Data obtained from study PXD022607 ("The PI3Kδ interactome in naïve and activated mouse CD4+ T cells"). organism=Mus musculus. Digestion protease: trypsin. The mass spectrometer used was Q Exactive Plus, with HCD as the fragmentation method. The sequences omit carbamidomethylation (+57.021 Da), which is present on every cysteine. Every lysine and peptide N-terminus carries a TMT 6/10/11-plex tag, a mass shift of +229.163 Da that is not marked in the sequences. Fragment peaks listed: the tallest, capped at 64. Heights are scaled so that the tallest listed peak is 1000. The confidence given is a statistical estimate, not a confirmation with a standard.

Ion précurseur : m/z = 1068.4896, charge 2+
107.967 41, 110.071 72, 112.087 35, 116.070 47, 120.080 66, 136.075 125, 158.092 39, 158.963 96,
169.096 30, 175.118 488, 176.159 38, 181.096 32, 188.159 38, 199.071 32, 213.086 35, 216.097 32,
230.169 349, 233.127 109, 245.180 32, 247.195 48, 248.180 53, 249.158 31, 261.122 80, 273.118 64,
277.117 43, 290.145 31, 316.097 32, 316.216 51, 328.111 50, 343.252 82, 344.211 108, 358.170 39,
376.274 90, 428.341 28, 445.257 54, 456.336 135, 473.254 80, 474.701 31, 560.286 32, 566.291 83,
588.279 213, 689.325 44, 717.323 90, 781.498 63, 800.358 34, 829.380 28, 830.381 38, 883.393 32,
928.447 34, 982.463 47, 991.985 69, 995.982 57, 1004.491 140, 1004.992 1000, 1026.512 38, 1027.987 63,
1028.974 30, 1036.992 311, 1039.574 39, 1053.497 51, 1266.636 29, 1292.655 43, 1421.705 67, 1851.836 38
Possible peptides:
- NEDEM(+15.99)M(+15.99)VAIFEYIDR [almost certain, 99%]
Mods: oxidation on M5 and oxidation on M6 | Chemical formula: C89[13C]4H143N20[15N]O32S2 | Theoretical neutral mass: 2134.9754 Da | Share of listed intensity explained: 36% | Protein: 5'-3' exoribonuclease 2 (Xrn2, Q9DBR1) | Location: 73-87 | Organism: Mus musculus | Stretches of unproven order: M5-V7, A8-E11, Y12-I13
Explained peaks:
ion	m/z
immonium R-NH3	112.087
immonium F	120.080
immonium Y	136.075
y1-NH3	158.092
y1	175.118
tag ion	230.169
y2-NH3	273.118
y2	290.145
a1	316.216
b1	344.211
a2	445.257
b2	473.254
a3	560.286
y4	566.291
b3	588.279
a4	689.325
b4	717.323
b5-CH4SO	800.358
y8	1026.512